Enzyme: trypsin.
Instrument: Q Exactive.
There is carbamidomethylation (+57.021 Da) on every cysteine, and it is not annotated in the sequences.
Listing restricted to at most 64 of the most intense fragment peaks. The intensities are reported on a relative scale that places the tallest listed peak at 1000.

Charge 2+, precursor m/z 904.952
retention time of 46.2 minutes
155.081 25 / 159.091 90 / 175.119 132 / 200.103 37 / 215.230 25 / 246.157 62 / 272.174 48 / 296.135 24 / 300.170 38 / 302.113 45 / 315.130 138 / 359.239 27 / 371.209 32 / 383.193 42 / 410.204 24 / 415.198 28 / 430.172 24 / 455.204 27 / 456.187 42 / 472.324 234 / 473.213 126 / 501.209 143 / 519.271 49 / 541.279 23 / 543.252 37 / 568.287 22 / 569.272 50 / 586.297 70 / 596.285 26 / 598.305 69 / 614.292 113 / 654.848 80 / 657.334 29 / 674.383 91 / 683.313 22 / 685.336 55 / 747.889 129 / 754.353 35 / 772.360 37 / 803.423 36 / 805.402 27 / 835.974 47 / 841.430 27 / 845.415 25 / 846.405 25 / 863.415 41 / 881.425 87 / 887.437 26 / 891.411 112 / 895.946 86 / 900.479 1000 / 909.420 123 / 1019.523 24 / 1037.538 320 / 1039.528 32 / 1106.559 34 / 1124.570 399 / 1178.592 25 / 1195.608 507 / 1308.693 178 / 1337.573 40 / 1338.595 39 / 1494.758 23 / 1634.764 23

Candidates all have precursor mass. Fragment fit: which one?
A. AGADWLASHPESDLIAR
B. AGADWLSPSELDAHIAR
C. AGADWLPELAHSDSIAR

It is A, AGADWLASHPESDLIAR. Matched fragment ions of the b and y series: 26 for A, 15 for B and 15 for C.

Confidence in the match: high
Labelled peaks:
* 159.091 = W immonium
* 175.119 = y1
* 200.103 = b3
* 246.157 = y2
* 272.174 = internal WL-CO
* 296.135 = internal ASH
* 300.170 = internal WL
* 302.113 = internal DW
* 315.130 = b4
* 359.239 = y3
* 371.209 = internal WLA
* 415.198 = internal DWL
* 430.172 = internal GADW
* 472.324 = y4
* 473.213 = a5
* 501.209 = b5
* 519.271 = y9^2+
* 586.297 = a6
* 596.285 = b6-H2O
* 598.305 = y11^2+
* 614.292 = b6
* 654.848 = y12^2+
* 657.334 = a7
* 674.383 = y6
* 685.336 = b7
* 747.889 = y13^2+
* 754.353 = b8-H2O
* 772.360 = b8
* 803.423 = y7
* 805.402 = y14^2+
* 881.425 = a9
* 891.411 = b9-H2O
* 895.946 = parent-H2O^2+
* 900.479 = y8
* 909.420 = b9
* 1019.523 = y9-H2O
* 1037.538 = y9
* 1106.559 = y10-H2O
* 1124.570 = y10
* 1178.592 = y11-NH3
* 1195.608 = y11
* 1308.693 = y12
* 1337.573 = b13
* 1494.758 = y13
* 1634.764 = b16